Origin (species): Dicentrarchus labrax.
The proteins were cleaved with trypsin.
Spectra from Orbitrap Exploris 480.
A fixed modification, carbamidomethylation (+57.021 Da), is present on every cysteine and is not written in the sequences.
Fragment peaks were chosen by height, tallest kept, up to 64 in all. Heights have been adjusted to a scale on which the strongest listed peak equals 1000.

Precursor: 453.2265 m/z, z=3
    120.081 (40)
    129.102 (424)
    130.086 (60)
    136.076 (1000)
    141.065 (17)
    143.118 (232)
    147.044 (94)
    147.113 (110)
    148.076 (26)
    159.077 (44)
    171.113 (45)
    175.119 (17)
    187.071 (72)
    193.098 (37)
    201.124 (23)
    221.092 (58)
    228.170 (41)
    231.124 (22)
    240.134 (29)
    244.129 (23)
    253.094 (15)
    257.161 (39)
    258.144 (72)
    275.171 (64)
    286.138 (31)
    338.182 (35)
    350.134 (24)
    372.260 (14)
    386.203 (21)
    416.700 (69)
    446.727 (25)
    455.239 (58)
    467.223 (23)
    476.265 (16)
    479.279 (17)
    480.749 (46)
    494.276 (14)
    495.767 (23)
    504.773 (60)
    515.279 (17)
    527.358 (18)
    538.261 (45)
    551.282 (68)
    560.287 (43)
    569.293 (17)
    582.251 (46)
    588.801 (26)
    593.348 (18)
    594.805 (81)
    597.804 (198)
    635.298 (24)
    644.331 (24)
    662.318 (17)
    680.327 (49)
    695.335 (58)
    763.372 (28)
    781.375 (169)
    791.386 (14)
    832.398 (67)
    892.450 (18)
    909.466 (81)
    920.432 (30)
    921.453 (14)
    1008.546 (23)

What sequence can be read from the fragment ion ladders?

Precursor m/z = 453.2265, charge = 3+, neutral mass = 1356.658 Da.

The y series goes from the C-terminus, and its starting value is water plus a proton (19.018):
y1 147.113: +128.095 = K
y2 275.171: +128.058 = Q
y4 551.282: +276.111 = maybe E + F; order not shown
y5 680.327: +129.045 = E
y6 781.375: +101.048 = T
y7 909.466: +128.091 = K
y8 1008.546: +99.080 = V
Mass difference, last y ion to MH+: 349.12 = an open gap

Start at 1.007 (a proton) and follow the b series from the N-terminus:
b2 221.092: +220.085 = maybe G + Y; order not shown
b3 350.134: +129.042 = E

Putting the steps together: {220.085}EVKTE{276.111}QK. This is not a full sequence.

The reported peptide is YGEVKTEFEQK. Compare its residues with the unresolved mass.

The gap of 220.085 is YG, calculated 220.085.
The gap of 276.111 is FE, calculated 276.111.
Calculated mass 1356.656 Da; observed 1356.658 Da.

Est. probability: 99%
Fragment annotation:
147.113  y1
275.171  y2
551.282  y4
680.327  y5
781.375  y6
909.466  y7
455.239  y7++
1008.546  y8
504.773  y8++
569.293  y9++
597.804  y10++
221.092  b2
350.134  b3
129.102  y1-H2O
130.086  y1-NH3
257.161  y2-H2O
258.144  y2-NH3
386.203  y3-H2O
662.318  y5-H2O
892.450  y7-NH3
446.727  y7-NH3++
495.767  y8-H2O++
560.287  y9-H2O++
588.801  y10-H2O++
193.098  a2
159.077  int(GE-CO)
187.071  int(GE)
228.170  int(VK)
286.138  int(GEV)
120.081  imm. F
136.076  imm. Y
Further peaks fit a co-eluting peptide: AVIDKHIDEYR (3+, m/z 453.57): b2 171.113, y1 175.119, y2 338.182, y3 467.223, y4 582.251, y5 695.335, y6 832.398